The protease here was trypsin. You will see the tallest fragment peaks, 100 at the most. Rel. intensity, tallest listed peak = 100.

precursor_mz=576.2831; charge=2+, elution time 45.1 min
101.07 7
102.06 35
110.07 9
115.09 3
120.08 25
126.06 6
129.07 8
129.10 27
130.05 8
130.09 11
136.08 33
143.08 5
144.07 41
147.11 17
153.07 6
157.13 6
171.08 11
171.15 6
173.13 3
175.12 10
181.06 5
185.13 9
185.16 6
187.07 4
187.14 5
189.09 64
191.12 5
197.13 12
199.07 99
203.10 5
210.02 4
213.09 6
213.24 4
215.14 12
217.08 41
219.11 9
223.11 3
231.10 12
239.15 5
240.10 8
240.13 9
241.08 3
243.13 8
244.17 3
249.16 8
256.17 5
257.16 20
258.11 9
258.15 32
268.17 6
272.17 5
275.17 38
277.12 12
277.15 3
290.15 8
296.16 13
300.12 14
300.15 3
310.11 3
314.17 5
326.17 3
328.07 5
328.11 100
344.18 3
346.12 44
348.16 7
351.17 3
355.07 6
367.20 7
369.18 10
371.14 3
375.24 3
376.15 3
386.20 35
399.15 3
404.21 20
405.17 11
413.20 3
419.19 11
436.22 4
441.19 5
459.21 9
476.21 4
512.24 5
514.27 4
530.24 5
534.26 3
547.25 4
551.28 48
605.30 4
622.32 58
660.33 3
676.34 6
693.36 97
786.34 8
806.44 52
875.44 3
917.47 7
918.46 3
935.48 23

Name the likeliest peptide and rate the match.
1. DTELAAFEQK	99%

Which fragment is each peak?
imm(Q) = 101.07, imm(E) = 102.06, int AA-CO = 115.09, imm(F) = 120.08, y1-H2O = 129.10, y1-NH3 = 130.09, int AA = 143.08, y1 = 147.11, int LA-CO = 157.13, int LA = 185.13, a2 = 189.09, int AF-CO = 191.12, b2-H2O = 199.07, int TE-CO = 203.10, int TE-H2O = 213.09, int EL-CO = 215.14, b2 = 217.08, int AF = 219.11, int TE = 231.10, int EQ-H2O = 240.10, int EL = 243.13, int LAA = 256.17, y2-H2O = 257.16, int EQ = 258.11, y2-NH3 = 258.15, y2 = 275.17, int FE = 277.12, int AAF = 290.15, int ELA-H2O = 296.16, int ELA = 314.17, int TEL-H2O = 326.17, b3-H2O = 328.11, int TEL = 344.18, b3 = 346.12, int AFE = 348.16, y3-H2O = 386.20, y3 = 404.21, int FEQ = 405.17, int AAFE = 419.19, b4-H2O = 441.19, b4 = 459.21, int AFEQ = 476.21, b5-H2O = 512.24, b5 = 530.24, y4 = 551.28, y5-NH3 = 605.30, y5 = 622.32, y6 = 693.36, y7 = 806.44, y8-H2O = 917.47, y8-NH3 = 918.46, y8 = 935.48

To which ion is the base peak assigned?
That peak, m/z 328.11, is b3-H2O: the first 3 residues (DTE), charge 1+ after loss of water.

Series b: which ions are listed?
b2, b3, b4 and b5.